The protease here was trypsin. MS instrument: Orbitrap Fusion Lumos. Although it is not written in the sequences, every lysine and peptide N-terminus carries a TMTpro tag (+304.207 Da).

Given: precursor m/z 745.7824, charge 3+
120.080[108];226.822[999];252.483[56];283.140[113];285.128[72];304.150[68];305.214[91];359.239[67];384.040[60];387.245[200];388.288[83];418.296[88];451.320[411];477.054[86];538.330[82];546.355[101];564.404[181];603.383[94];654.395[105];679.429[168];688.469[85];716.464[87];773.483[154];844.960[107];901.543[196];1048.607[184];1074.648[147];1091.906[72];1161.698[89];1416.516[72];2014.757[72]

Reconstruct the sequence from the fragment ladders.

The 3+ precursor at m/z 745.7824 corresponds to a neutral mass of 2234.325 Da.

y ladder, starting at 19.018 for water plus a proton, read from the C-terminus:
y1 451.320: +432.302 = K(+304.21)
y2 564.404: +113.084 = L/I
y3 679.429: +115.025 = D
y ion 1074.648: +395.219 = a gap, left open
Going from the last y ion to the whole peptide (MH+): 1160.68 = a gap, left open

b ladder, starting at 1.007 for a proton, read from the N-terminus:
b1 418.296: +417.289 = L/I with the terminal +304.21
b2 546.355: +128.059 = Q
b3 603.383: +57.028 = G
b4 716.464: +113.081 = L/I
b5 773.483: +57.019 = G
b ion 901.543: +128.060 = perhaps Q, or A + G (order unknown)
b ion 1048.607: +147.064 = F
b ion 1161.698: +113.091 = L/I

So far the sequence reads LQGLG[128.060]FL[395.219]DLK, with masses in place of the unread parts. L = Leu or Ile.

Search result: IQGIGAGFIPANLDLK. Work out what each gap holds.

AG weighs 128.059, for the gap of 128.060.
PANL weighs 395.217, for the gap of 395.219.
Peptide mass: 2234.328 Da (calculated).

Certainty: high, 99%
Assigned peaks: y1 (451.320), y2 (564.404), y3 (679.429), y7 (1074.648), b1 (418.296), b2 (546.355), b3 (603.383), b4 (716.464), b5 (773.483), b7 (901.543), b8 (1048.607), b9 (1161.698), a4 (688.469), int(PAN) (283.140), immonium F (120.080), whole tag (305.214)